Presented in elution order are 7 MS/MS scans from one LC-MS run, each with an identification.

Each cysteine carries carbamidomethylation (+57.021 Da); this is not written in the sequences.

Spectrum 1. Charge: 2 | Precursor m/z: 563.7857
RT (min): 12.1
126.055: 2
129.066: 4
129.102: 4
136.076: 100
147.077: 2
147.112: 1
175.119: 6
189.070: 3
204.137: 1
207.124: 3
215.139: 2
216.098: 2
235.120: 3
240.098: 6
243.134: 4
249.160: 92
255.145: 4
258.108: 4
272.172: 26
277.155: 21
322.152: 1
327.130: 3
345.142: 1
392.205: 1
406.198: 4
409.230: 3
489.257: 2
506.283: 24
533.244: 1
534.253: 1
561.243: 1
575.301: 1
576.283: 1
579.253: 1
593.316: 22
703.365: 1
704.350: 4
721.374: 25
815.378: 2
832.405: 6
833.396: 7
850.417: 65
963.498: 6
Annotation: 136.076 imm Y | 175.119 y1 | 207.124 int. PH-CO | 215.139 int. IE-CO | 216.098 int. QS | 235.120 int. PH | 240.098 int. EQ-H2O | 243.134 int. IE | 249.160 a2 | 255.145 y2-NH3 | 258.108 int. EQ | 272.172 y2 | 277.155 b2 | 322.152 int. SPH | 327.130 int. EQS-H2O | 345.142 int. EQS | 392.205 y3-NH3 | 406.198 b3 | 409.230 y3 | 489.257 y4-NH3 | 506.283 y4 | 534.253 b4 | 575.301 y5-H2O | 576.283 y5-NH3 | 593.316 y5 | 703.365 y6-H2O | 704.350 y6-NH3 | 721.374 y6 | 832.405 y7-H2O | 833.396 y7-NH3 | 850.417 y7 | 963.498 y8
Sequences that fit:
#1 YIEQSPHPR - firm

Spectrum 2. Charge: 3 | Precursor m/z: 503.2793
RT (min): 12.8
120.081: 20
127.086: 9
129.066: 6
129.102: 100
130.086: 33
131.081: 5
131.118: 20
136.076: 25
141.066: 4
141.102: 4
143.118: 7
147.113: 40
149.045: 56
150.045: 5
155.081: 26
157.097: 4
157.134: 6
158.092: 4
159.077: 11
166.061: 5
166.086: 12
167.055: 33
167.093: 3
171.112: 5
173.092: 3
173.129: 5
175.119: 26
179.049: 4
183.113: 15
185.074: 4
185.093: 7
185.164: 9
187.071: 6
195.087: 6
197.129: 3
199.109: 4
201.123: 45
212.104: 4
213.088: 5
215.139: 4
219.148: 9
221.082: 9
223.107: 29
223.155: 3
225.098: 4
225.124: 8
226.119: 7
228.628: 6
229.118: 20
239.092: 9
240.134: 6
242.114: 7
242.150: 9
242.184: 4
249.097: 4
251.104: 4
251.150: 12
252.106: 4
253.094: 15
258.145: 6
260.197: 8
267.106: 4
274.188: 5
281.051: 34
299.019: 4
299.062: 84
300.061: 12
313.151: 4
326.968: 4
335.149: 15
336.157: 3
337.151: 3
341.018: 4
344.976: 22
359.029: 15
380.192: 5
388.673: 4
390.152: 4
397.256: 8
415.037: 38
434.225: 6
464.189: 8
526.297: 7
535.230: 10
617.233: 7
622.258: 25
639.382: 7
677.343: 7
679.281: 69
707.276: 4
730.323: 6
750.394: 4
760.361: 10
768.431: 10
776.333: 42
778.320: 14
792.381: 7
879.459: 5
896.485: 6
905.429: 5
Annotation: 129.102 y1-H2O | 130.086 y1-NH3 | 147.113 y1 | 225.124 b2-NH3 | 242.150 b2 | 242.184 y2-H2O | 260.197 y2 | 397.256 y3 | 526.297 y4 | 639.382 y5 | 768.431 y6 | 879.459 y7-NH3 | 896.485 y7
Sequences that fit:
#1 IQQNKQEIEHLK - good
Probable co-eluting peptide: LDPGSAECR, 2+, precursor 502.73. Ions: 175.119 y1 | 229.118 b2 | 335.149 y2 | 464.189 y3 | 535.230 y4 | 622.258 y5 | 679.281 y6 | 776.333 y7

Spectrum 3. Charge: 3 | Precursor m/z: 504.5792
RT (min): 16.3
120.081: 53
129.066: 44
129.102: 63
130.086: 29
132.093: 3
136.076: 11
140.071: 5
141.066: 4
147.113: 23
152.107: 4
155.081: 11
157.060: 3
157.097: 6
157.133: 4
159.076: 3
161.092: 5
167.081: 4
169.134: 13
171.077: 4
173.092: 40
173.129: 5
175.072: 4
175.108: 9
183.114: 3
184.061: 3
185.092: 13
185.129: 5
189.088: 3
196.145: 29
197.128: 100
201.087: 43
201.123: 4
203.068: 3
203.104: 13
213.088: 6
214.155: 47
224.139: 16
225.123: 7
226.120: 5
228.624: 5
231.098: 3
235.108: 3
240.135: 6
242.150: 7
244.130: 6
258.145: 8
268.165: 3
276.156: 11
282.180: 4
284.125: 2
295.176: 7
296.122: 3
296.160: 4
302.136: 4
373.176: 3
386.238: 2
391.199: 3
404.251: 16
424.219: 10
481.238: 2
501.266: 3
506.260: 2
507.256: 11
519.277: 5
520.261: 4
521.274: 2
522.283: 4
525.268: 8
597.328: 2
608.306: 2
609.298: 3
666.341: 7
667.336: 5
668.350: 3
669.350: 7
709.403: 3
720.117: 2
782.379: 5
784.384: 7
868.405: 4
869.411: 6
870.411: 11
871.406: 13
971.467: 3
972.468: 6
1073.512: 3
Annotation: 120.081 imm F | 129.102 y1-H2O | 130.086 y1-NH3 | 147.113 y1 | 214.155 a2 | 224.139 b2-H2O | 225.123 b2-NH3 | 242.150 b2 | 258.145 y2-H2O | 276.156 y2 | 284.125 int. AET-H2O | 295.176 b3-H2O | 296.160 b3-NH3 | 302.136 int. AET | 386.238 y3-H2O | 391.199 int. FDK | 404.251 y3 | 424.219 b4-H2O | 501.266 y4-H2O | 519.277 y4 | 525.268 b5-H2O | 666.341 y5 | 868.405 y7
Sequences that fit:
#1 QIAETTSDFDKEK - firm

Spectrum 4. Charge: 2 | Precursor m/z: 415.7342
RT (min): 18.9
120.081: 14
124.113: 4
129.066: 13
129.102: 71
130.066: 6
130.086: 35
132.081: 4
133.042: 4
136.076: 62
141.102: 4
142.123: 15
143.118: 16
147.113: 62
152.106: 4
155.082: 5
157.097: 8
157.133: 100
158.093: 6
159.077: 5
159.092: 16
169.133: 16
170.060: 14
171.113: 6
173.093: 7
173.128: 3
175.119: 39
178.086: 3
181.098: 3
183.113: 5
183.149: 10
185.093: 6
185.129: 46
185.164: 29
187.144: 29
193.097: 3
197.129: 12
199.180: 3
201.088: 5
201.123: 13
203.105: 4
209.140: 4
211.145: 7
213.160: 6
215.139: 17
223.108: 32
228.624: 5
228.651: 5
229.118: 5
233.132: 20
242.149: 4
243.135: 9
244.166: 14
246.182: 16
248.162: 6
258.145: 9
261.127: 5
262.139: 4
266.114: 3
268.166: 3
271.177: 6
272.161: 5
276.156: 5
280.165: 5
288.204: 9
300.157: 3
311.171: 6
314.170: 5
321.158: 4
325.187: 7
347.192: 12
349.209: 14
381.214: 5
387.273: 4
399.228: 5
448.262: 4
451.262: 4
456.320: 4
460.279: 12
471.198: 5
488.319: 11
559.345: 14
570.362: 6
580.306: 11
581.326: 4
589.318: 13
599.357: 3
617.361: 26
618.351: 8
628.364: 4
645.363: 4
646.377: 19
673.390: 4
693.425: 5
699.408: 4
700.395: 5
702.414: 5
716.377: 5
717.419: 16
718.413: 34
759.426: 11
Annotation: 129.066 b2 | 129.102 y1-H2O | 130.086 y1-NH3 | 147.113 y1 | 242.149 b3 | 258.145 y2-H2O | 276.156 y2 | 347.192 y3 | 460.279 y4 | 589.318 y5 | 759.426 y7
Sequences that fit:
#1 AGLEIAEK - good

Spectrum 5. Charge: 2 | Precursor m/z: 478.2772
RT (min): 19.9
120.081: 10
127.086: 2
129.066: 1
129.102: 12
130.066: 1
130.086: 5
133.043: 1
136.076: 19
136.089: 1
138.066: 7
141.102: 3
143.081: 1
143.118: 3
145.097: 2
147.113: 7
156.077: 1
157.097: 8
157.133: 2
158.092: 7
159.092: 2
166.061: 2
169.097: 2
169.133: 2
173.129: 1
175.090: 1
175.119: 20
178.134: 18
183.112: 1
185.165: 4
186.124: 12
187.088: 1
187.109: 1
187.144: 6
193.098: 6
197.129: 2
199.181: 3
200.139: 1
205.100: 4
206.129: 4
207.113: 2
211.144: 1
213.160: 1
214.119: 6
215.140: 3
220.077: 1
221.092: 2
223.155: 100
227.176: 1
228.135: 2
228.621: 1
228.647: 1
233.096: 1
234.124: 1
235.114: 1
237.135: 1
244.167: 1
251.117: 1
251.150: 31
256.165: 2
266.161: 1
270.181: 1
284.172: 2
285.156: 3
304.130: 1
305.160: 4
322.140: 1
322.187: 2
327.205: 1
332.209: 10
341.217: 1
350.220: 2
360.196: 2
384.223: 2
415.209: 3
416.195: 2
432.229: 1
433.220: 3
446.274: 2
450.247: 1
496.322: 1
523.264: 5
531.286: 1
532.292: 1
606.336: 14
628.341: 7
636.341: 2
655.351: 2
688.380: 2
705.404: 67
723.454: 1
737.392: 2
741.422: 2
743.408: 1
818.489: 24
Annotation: 120.081 imm F | 129.102 int. VG-CO | 157.097 int. VG | 158.092 y1-NH3 | 175.119 y1 | 185.165 int. IV-CO | 200.139 int. VQ-CO | 213.160 int. IV | 223.155 a2 | 228.135 int. VQ | 251.150 b2 | 256.165 int. VGV | 270.181 int. IVG | 285.156 int. GVQ | 305.160 y2-NH3 | 322.187 y2 | 332.209 b3-H2O | 350.220 b3 | 384.223 int. VGVQ | 433.220 y3-NH3 | 450.247 y3 | 532.292 y4-NH3 | 606.336 y5 | 688.380 y6-NH3 | 705.404 y6 | 818.489 y7
Sequences that fit:
#1 HIVGVQFR - firm
Probable co-eluting peptide: GYTLYGQR, 2+, precursor 479.24. Ions: 221.092 b2 | 322.140 b3 | 360.196 y3 | 523.264 y4 | 737.392 y6

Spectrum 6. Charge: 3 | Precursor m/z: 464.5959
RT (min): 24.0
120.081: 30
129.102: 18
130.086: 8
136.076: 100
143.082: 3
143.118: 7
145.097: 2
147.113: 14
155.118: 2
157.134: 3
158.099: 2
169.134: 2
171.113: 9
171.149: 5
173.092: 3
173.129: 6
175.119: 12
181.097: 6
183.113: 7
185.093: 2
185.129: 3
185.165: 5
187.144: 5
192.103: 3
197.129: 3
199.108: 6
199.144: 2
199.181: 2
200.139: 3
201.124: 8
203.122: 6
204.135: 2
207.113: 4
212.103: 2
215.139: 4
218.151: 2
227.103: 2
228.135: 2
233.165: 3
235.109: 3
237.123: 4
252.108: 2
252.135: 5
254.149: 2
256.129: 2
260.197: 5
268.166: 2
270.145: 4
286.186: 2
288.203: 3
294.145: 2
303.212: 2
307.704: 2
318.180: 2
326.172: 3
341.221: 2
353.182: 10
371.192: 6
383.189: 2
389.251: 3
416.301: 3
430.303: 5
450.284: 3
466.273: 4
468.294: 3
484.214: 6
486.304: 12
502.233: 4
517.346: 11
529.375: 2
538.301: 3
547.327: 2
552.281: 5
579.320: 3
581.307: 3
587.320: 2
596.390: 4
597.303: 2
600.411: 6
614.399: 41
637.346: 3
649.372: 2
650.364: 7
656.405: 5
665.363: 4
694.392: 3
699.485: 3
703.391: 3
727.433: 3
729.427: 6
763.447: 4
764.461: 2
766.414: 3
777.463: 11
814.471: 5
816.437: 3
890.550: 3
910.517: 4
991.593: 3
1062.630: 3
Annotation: 129.102 y1-H2O | 130.086 y1-NH3 | 136.076 imm Y | 147.113 y1 | 200.139 y3-NH3++ | 252.135 int. PTA-H2O | 270.145 int. PTA | 286.186 y2-NH3 | 303.212 y2 | 307.704 y5++ | 371.192 int. PTAT | 416.301 y3 | 468.294 int. PTIR | 502.233 b5 | 517.346 y4 | 596.390 y5-H2O | 597.303 b6-H2O | 614.399 y5 | 777.463 y6 | 890.550 y7 | 991.593 y8 | 1062.630 y9
Sequences that fit:
#1 MPTATIYPTIRK - firm

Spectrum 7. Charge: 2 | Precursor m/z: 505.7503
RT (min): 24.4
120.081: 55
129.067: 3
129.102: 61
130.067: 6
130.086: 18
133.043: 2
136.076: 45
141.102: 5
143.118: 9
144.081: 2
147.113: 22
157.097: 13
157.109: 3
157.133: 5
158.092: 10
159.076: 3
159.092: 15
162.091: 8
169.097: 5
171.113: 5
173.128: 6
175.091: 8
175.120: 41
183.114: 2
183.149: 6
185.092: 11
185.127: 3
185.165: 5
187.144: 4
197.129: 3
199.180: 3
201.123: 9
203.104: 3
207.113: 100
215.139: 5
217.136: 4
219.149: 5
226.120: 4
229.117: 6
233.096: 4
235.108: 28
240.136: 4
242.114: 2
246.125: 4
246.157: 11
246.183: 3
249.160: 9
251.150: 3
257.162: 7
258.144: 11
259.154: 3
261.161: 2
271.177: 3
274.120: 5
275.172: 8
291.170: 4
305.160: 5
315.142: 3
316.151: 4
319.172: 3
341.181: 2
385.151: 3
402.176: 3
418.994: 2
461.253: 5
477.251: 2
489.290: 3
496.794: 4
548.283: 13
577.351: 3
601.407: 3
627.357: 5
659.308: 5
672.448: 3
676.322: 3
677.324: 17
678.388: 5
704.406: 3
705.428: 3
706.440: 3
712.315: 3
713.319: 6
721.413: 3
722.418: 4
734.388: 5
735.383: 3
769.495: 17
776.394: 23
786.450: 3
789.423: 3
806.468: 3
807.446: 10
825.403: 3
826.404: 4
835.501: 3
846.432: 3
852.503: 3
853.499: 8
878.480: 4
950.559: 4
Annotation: 120.081 imm F | 129.102 y1-H2O | 130.086 y1-NH3 | 147.113 y1 | 159.092 imm W | 207.113 a2 | 235.108 b2 | 257.162 y2-H2O | 258.144 y2-NH3 | 275.172 y2 | 316.151 int. VES | 402.176 int. SWQ | 461.253 y3 | 548.283 y4 | 677.324 y5 | 776.394 y6
Sequences that fit:
#1 SFVESWQK - firm

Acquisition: Protease used: trypsin. Instrument = Q Exactive HF; fragmentation = HCD.